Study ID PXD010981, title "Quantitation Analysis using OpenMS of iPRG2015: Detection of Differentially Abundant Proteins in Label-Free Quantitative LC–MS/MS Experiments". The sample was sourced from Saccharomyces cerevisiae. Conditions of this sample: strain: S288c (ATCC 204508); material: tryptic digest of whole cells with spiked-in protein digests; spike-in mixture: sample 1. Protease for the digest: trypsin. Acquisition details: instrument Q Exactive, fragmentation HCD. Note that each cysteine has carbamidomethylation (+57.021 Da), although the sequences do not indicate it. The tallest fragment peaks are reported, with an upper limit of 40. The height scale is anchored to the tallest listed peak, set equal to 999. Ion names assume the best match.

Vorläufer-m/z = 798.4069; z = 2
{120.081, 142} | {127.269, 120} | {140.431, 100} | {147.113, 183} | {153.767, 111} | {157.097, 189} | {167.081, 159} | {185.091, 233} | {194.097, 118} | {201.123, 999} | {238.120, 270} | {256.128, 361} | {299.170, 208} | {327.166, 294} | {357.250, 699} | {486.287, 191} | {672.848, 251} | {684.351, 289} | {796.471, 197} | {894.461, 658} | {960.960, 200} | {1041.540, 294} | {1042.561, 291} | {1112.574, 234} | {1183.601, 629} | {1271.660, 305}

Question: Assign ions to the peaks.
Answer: 120.081 imm(F); 147.113 y1; 157.097 int PS-CO; 167.081 int PS-H2O; 185.091 int PS; 201.123 a2; 238.120 int PSA-H2O; 256.128 int PSA; 327.166 int PSAA; 357.250 y3; 486.287 y4; 684.351 y12++; 894.461 y7; 1041.540 y8; 1112.574 y9; 1183.601 y10

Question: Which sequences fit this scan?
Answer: {"DIPSAAFNFFEPIK": "99%"}

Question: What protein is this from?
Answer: Nucleoporin POM152 (POM152, P39685), residues 820 to 833.